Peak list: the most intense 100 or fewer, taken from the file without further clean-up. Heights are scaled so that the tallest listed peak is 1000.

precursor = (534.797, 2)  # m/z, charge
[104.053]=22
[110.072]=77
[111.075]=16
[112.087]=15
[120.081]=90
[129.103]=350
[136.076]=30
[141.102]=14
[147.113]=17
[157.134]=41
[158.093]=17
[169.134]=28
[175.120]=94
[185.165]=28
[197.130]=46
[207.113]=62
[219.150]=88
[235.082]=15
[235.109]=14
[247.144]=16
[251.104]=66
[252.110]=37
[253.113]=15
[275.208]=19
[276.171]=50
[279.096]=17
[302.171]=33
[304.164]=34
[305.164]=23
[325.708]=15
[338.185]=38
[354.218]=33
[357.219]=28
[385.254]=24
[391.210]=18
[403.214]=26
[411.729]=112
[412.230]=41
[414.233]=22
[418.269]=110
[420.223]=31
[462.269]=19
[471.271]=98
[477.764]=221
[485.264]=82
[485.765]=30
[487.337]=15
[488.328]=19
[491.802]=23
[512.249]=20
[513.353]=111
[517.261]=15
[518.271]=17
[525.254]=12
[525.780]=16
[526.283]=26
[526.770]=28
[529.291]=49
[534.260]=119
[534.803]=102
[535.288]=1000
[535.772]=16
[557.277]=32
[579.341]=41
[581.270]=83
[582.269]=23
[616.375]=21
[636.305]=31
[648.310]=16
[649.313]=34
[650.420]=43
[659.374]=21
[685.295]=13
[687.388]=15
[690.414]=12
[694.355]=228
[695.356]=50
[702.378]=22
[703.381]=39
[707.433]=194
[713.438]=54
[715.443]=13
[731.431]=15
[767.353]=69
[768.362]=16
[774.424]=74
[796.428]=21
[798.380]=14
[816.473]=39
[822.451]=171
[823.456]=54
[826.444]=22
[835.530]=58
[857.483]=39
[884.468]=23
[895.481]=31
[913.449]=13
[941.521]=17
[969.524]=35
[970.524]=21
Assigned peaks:
ion	m/z
y1	175.12
y2	338.19
y4	581.27
y5	694.36
y6	822.45
y6²⁺	411.73
y7	969.52
y7²⁺	485.26
b2	247.14
b4	488.33
y1-NH3	158.09
y6-NH3²⁺	403.21
a2	219.15
parent-NH3²⁺	526.28
immonium R-NH3	112.09
immonium F	120.08
immonium Y	136.08
y6²⁺ iso1	412.23
y7²⁺ iso1	485.77
y4 iso1	582.27
y5 iso1	695.36
y6 iso1	823.46
y7 iso1	970.52
Ranked matches: {"VFKLNEYR": 0.99}
Calculated mass: 1067.5764 Da
Protein match: Sodium-dependent dicarboxylate transporter SdcS (SAMN02745219_02832, A0A1M6KAW5)
Neutral mass: 1067.579 Da

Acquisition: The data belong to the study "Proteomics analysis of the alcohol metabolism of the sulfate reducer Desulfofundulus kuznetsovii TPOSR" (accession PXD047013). Taxonomy: Desulfofundulus sp. TPOSR. Protein cleavage by trypsin. For these measurements the instrument was Orbitrap Exploris 480 and fragmentation was done by HCD.